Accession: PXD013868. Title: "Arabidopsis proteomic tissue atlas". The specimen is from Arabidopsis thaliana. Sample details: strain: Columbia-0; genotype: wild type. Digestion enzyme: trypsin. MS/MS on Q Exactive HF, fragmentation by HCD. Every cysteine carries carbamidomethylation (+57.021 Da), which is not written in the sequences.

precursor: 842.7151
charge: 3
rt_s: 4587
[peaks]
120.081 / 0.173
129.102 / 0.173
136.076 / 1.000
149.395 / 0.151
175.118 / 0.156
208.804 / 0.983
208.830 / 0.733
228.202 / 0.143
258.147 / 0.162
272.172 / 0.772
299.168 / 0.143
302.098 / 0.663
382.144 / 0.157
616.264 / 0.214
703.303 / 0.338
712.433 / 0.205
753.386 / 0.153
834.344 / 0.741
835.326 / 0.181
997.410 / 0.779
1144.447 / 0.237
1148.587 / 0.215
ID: KNGSIIVYDSAYAM[+15.9949]YMSDDNPR
Certainty: highly likely
PTMs: oxidation on M14 | Monoisotopic mass: 2525.1203 Da | Error: +1.3 ppm | Explained intensity: 59% | Bond coverage: 9 of 21 | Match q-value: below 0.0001 | Observed mass: 2525.123 Da | Order taken from the database: K1-V7, Y8-A11, Y12-A13, D18-N20
Assigned peaks:
  136.076 immonium Y
  997.410 y8+
  272.172 y2+
  834.344 y7+
  703.303 y6+
  1144.447 y9+
  1148.587 b11+
  616.264 y5+
  712.433 b7+
  258.147 internal GSI
  382.144 internal YAM[+15.9949]
  175.118 y1+